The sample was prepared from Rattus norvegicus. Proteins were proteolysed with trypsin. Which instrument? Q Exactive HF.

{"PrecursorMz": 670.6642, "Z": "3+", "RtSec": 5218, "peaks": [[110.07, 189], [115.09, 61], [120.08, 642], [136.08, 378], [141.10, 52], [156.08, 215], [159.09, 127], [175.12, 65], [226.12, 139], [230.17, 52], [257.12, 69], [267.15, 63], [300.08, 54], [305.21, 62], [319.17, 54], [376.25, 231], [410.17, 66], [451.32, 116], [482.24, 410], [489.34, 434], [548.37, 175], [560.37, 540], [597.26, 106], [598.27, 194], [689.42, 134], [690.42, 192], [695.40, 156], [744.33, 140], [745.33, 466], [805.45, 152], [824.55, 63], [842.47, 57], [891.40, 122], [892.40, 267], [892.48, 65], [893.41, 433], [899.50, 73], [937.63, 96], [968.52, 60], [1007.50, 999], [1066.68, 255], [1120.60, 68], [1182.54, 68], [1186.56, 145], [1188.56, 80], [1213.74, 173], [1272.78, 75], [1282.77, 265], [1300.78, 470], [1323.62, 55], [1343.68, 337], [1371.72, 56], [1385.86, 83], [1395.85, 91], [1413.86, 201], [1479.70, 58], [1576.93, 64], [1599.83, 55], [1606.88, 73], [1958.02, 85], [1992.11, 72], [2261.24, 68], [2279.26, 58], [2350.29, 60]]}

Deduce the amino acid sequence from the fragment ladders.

From precursor m/z 670.6642 and charge 3+, the neutral mass comes to 2008.971 Da.

Beginning at water plus a proton (19.018), read the y ions from the C-terminus:
y1 175.12: +156.10 = R
y3 319.17: +144.05 = a gap that could be G + S
y4 482.24: +163.07 = Y
y5 597.26: +115.02 = D
y6 744.33: +147.07 = F
y7 891.40: +147.07 = F
The last y ion falls 1118.58 short of MH+, which corresponds to a gap (residues unknown)

Starting from a proton (1.007), the b series reads from the N-terminus:
b1 376.25: +375.24 = A with the terminal +304.21
b2 489.34: +113.09 = L/I
b3 560.37: +71.03 = A
b4 689.42: +129.05 = E

The complement of y 891.40 lies 430.17 from b 689.42: a gap (residues unknown)

Partial sequence: (tmtpro)-ALAE<gap 430.17>FFDY<gap 144.05>R. I and L are not distinguished.

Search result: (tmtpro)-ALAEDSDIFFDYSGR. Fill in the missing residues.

- DSDI: calculated 430.170, observed 430.17
- SG: calculated 144.053, observed 144.05
Whole peptide: calculated 2008.970 Da, measured 2008.971.

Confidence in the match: firm, 99%
Peak identities:
m/z 175.12: y1
m/z 319.17: y3
m/z 482.24: y4
m/z 597.26: y5
m/z 744.33: y6
m/z 891.40: y7
m/z 376.25: b1
m/z 489.34: b2
m/z 560.37: b3
m/z 689.42: b4
m/z 410.17: internal-FFD
m/z 120.08: imm(F)
m/z 136.08: imm(Y)
m/z 305.21: cleaved tag